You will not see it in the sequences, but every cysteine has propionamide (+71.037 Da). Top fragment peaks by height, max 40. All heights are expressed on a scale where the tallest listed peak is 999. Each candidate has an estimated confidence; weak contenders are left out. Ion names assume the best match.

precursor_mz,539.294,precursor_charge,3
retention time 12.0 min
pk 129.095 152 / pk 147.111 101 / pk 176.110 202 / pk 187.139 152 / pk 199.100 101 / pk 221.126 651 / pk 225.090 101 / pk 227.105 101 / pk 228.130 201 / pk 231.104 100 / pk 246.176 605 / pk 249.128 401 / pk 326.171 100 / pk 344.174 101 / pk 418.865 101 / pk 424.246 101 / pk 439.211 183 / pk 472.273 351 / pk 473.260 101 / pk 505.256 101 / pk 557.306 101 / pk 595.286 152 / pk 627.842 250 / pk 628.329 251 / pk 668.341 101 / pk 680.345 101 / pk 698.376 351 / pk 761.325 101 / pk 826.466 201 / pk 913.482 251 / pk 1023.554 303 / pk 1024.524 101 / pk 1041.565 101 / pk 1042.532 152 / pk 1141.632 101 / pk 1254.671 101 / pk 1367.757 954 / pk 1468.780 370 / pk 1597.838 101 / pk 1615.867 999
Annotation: parent 1615.867, y12 1367.757, a2 221.126, b2 249.128, y13 1468.780, y4 472.273, y6 698.376, y9-H2O 1023.554, y8 913.482, y11²⁺ 627.842, y7 826.466, y4-NH3²⁺ 228.130, y1 147.111, int(PE) 227.105, b5-H2O 557.306, y9-NH3 1024.524, y9 1041.565, y11 1254.671, int(PEV) 326.171
Ranked matches:
1) FTLNVQSKPEPEVK - 99%
Modifications: none
Cleavages seen: 9 of 13
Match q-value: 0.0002
Order not shown by the fragments: N4-V5, P9-E10, P11-V13

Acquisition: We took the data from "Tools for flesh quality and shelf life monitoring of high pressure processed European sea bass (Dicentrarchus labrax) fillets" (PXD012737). The sample under study is from Dicentrarchus labrax. Experimental condition: run type: pooled QC. Enzymatic digestion was performed using trypsin. Instrument of acquisition: TripleTOF 5600.